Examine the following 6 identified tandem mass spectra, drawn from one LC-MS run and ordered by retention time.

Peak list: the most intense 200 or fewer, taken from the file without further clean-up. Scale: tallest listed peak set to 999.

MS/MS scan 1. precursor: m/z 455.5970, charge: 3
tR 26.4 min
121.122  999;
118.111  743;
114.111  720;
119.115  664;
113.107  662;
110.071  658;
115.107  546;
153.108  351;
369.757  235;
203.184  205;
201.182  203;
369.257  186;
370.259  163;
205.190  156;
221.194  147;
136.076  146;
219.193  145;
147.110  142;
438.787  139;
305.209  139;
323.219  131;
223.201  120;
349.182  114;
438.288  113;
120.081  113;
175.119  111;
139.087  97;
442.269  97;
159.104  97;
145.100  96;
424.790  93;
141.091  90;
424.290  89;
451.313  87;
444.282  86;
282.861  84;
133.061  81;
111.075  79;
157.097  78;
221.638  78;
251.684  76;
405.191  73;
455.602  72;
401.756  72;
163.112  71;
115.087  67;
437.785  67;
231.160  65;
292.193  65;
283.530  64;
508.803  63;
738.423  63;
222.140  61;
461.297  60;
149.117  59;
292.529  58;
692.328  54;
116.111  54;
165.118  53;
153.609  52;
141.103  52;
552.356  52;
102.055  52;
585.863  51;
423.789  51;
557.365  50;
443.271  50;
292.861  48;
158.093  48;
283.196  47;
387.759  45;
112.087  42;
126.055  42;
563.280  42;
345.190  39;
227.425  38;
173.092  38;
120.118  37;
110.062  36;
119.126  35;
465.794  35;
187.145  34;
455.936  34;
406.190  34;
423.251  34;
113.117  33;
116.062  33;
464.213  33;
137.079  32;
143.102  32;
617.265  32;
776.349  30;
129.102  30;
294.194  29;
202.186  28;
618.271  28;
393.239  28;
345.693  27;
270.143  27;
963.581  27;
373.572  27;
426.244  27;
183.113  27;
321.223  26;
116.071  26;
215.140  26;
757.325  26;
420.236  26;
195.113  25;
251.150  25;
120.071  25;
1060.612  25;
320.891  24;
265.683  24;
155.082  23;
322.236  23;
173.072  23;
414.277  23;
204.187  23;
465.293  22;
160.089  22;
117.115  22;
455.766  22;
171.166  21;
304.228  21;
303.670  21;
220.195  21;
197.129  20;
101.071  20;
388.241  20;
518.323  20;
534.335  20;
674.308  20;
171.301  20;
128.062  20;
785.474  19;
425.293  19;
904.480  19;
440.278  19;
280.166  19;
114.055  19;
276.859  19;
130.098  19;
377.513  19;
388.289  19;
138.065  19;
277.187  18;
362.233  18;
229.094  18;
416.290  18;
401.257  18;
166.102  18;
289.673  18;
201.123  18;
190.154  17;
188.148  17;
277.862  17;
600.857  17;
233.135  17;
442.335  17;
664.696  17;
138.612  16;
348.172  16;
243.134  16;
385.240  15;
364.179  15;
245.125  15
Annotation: 175.119 y1 | 349.182 y3 | 464.213 y4 | 563.280 y5 | 692.328 y6 | 904.480 y8 | 231.160 b1^2 | 401.756 b4^2 | 508.803 b6^2 | 158.093 y1-17 | 245.125 y2-17 | 674.308 y6-18 | 557.365 b2-17 | 785.474 b4-17 | 393.239 b4-17^2 | 102.055 Imm-E | 112.087 Imm-R-17 | 113.107 reporter | 113.117 reporter | 114.111 reporter | 115.107 reporter | 116.111 reporter | 117.115 reporter | 118.111 reporter | 119.115 reporter | 120.118 reporter | 121.122 reporter
Best match: (+304.21)-RLVEVDSSR [very likely]
PTMs: an iTRAQ 8-plex tag on the N-terminus

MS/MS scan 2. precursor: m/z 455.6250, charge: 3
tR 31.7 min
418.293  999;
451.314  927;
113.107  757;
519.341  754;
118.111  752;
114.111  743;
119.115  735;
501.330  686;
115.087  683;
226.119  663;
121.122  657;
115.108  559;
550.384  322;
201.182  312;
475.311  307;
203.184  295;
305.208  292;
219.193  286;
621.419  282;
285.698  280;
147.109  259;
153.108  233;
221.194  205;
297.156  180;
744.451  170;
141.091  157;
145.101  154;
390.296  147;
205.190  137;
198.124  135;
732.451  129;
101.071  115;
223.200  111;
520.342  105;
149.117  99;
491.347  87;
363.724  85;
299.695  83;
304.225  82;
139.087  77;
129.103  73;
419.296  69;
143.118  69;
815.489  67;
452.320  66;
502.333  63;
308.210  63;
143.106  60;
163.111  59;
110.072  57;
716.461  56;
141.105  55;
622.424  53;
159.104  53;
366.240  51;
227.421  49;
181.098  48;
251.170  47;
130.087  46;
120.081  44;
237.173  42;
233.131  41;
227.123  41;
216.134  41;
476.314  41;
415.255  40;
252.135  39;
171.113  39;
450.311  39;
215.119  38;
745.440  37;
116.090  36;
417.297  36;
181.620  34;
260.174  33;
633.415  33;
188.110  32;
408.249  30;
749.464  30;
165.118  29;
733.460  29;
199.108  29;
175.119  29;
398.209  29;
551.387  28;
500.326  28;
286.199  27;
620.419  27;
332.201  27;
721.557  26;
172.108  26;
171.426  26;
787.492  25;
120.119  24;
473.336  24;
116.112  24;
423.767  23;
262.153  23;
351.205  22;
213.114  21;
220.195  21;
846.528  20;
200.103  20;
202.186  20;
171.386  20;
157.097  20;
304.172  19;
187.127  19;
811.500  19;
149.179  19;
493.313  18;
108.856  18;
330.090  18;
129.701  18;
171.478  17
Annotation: 451.314 y1 | 550.384 y2 | 621.419 y3 | 846.528 y5 | 423.767 y5^2 | 418.293 b1 | 519.341 b2 | 744.451 b4 | 815.489 b5 | 732.451 y4-17 | 415.255 y5-17^2 | 501.330 b2-18 | 390.296 a1 | 491.347 a2 | 787.492 a5 | 143.118 internal AV-28 | 171.113 internal AV | 172.108 internal QA-28 | 198.124 internal PQ-28 | 199.108 internal TP | 200.103 internal QA | 226.119 internal PQ | 297.156 internal PQA | 101.071 Imm-Q | 305.208 cleaved tag | 113.107 reporter | 114.111 reporter | 115.108 reporter | 116.112 reporter | 118.111 reporter | 119.115 reporter | 120.119 reporter | 121.122 reporter | 227.123 internal PQ M+1 | 419.296 b1 M+1 | 452.320 y1 M+1 | 502.333 b2-18 M+1 | 520.342 b2 M+1 | 551.387 y2 M+1 | 622.424 y3 M+1 | 733.460 y4-17 M+1
Best match: (+304.21)-LTPQAVK(+304.21) [near certain]
PTMs: an iTRAQ 8-plex tag on the N-terminus and an iTRAQ 8-plex tag on K7

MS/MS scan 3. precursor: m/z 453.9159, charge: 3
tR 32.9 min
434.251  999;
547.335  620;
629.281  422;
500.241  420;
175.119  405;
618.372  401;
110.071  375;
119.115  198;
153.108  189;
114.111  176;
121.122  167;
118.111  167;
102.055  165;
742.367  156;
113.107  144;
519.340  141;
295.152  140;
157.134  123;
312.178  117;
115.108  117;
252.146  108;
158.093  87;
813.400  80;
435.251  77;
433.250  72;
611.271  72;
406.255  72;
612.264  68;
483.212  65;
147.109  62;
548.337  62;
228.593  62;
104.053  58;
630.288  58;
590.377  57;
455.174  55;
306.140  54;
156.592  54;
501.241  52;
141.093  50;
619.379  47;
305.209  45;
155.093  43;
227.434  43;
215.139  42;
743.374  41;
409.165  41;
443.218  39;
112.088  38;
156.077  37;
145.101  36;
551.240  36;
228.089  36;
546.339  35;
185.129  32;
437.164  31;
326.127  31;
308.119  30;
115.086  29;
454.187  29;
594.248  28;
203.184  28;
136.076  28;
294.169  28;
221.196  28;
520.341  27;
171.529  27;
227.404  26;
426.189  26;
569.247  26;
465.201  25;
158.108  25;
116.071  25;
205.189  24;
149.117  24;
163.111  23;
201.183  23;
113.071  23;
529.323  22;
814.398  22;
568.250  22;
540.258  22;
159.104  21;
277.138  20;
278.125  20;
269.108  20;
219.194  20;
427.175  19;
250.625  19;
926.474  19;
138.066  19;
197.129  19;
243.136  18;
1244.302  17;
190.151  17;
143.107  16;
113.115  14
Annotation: 175.119 y1 | 312.178 y2 | 156.592 y2^2 | 443.218 y3 | 500.241 y4 | 250.625 y4^2 | 629.281 y5 | 742.367 y6 | 813.400 y7 | 926.474 y8 | 434.251 b1 | 547.335 b2 | 618.372 b3 | 158.093 y1-17 | 294.169 y2-18 | 295.152 y2-17 | 426.189 y3-17 | 483.212 y4-17 | 611.271 y5-18 | 612.264 y5-17 | 306.140 y5-18^2 | 529.323 b2-18 | 406.255 a1 | 519.340 a2 | 590.377 a3 | 157.134 internal LA-28 | 185.129 internal LA | 215.139 internal IE-28 | 243.136 internal IE | 269.108 internal MH | 326.127 internal GMH | 455.174 internal EGMH | 102.055 Imm-E | 104.053 Imm-M | 110.071 Imm-H | 112.088 Imm-R-17 | 113.107 reporter | 113.115 reporter | 114.111 reporter | 115.108 reporter | 118.111 reporter | 119.115 reporter | 121.122 reporter | 435.251 b1 M+1 | 501.241 y4 M+1 | 520.341 a2 M+1 | 548.337 b2 M+1 | 619.379 b3 M+1 | 630.288 y5 M+1 | 743.374 y6 M+1 | 814.398 y7 M+1
Best match: (+304.21)-ELAIEGMHR [near certain]
PTMs: an iTRAQ 8-plex tag on the N-terminus

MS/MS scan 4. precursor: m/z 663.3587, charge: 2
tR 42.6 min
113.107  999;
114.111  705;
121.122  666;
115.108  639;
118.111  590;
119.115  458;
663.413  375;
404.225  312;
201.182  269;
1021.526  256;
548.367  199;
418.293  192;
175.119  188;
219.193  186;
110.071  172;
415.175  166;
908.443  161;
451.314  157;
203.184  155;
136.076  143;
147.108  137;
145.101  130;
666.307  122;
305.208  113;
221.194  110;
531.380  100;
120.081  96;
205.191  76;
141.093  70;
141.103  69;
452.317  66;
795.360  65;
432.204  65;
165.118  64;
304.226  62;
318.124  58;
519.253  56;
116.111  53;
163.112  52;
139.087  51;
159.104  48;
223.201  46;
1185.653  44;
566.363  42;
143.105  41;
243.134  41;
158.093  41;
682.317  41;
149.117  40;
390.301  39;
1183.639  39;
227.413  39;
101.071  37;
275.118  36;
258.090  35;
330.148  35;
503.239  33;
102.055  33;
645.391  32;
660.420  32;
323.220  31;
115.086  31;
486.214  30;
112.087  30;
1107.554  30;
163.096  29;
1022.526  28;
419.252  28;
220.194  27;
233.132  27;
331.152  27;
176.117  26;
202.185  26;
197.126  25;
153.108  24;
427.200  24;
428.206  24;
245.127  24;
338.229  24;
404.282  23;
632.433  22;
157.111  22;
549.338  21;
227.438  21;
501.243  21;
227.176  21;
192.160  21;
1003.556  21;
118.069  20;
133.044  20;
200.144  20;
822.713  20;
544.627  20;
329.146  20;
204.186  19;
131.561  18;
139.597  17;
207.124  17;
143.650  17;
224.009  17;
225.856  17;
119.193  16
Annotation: 175.119 y1 | 432.204 y3 | 503.239 y4 | 666.307 y5 | 795.360 y6 | 908.443 y7 | 418.293 b1 | 531.380 b2 | 660.420 b3 | 158.093 y1-17 | 318.124 y2-17 | 415.175 y3-17 | 486.214 y4-17 | 390.301 a1 | 632.433 a3 | 102.055 Imm-E | 112.087 Imm-R-17 | 133.044 Imm-C(cam) | 136.076 Imm-Y | 113.107 reporter | 114.111 reporter | 115.108 reporter | 116.111 reporter | 118.111 reporter | 119.115 reporter | 121.122 reporter
Best match: (+304.21)-ILEYAPC(+57.02)R [near certain]
PTMs: an iTRAQ 8-plex tag on the N-terminus and carbamidomethylation on C7

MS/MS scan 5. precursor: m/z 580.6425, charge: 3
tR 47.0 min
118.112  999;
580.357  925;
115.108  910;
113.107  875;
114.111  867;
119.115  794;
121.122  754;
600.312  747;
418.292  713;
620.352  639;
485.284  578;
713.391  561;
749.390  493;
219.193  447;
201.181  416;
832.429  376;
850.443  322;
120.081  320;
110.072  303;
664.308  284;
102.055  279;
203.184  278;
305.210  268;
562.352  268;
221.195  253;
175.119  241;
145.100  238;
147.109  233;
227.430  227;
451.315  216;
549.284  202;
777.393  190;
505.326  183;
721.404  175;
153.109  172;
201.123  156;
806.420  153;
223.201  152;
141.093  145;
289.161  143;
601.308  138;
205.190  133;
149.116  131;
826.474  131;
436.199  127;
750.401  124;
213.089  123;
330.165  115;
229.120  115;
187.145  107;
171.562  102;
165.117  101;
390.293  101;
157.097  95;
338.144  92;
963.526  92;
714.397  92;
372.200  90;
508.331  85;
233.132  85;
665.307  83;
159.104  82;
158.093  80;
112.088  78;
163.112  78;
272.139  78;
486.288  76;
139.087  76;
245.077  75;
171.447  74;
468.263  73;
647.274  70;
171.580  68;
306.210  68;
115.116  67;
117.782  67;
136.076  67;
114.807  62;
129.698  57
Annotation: 175.119 y1 | 289.161 y2 | 436.199 y3 | 549.284 y4 | 664.308 y5 | 777.393 y6 | 418.292 b1 | 505.326 b2 | 620.352 b3 | 749.390 b4 | 850.443 b5 | 963.526 b6 | 158.093 y1-17 | 272.139 y2-17 | 372.200 y3-64 | 485.284 y4-64 | 600.312 y5-64 | 647.274 y5-17 | 713.391 y6-64 | 826.474 y7-64 | 832.429 b5-18 | 390.293 a1 | 721.404 a4 | 102.055 Imm-E | 112.088 Imm-R-17 | 305.210 cleaved tag | 113.107 reporter | 114.111 reporter | 115.108 reporter | 115.116 reporter | 118.112 reporter | 119.115 reporter | 121.122 reporter | 486.288 y4-64 M+1 | 665.307 y5 M+1 | 714.397 y6-64 M+1
Best match: (+304.21)-LSDETLLDIM(+15.99)NR [near certain]
PTMs: an iTRAQ 8-plex tag on the N-terminus and oxidation on M10

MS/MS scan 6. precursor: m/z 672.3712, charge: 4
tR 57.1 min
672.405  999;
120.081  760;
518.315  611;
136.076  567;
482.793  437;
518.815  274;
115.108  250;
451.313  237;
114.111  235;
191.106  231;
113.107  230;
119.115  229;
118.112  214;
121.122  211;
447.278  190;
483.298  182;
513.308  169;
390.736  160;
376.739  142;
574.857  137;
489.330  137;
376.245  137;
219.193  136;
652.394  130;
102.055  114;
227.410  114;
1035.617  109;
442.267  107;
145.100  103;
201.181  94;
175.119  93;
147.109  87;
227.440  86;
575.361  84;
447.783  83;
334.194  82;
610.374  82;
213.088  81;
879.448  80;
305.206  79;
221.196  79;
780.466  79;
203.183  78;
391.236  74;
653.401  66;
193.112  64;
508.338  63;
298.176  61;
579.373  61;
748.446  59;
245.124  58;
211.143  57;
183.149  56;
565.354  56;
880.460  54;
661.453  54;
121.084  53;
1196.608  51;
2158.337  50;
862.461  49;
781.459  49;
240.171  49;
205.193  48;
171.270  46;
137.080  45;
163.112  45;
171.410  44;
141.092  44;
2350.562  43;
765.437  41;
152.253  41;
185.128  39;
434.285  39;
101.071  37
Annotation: 451.313 y1 | 579.373 y2 | 442.267 b1 | 513.308 b2 | 334.194 b4^2 | 780.466 b5 | 390.736 b5^2 | 447.278 b6^2 | 482.793 b7^2 | 1035.617 b8 | 518.315 b8^2 | 574.857 b9^2 | 610.374 b10^2 | 434.285 y1-17 | 185.128 internal IA | 101.071 Imm-Q | 102.055 Imm-E | 136.076 Imm-Y | 113.107 reporter | 114.111 reporter | 115.108 reporter | 118.112 reporter | 119.115 reporter | 121.122 reporter | 137.080 Imm-Y M+1 | 391.236 b5^2 M+1 | 447.783 b6^2 M+1 | 483.298 b7^2 M+1 | 518.815 b8^2 M+1 | 575.361 b9^2 M+1
Best match: (+304.21)-HAPGLIAALAYETANFYQK(+304.21) [near certain]
PTMs: an iTRAQ 8-plex tag on the N-terminus and an iTRAQ 8-plex tag on K19

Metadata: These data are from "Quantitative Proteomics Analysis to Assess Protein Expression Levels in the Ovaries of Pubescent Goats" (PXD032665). Sample source (organism): Capra hircus. Enzyme used for proteolysis: trypsin. The instrument was Q Exactive HF.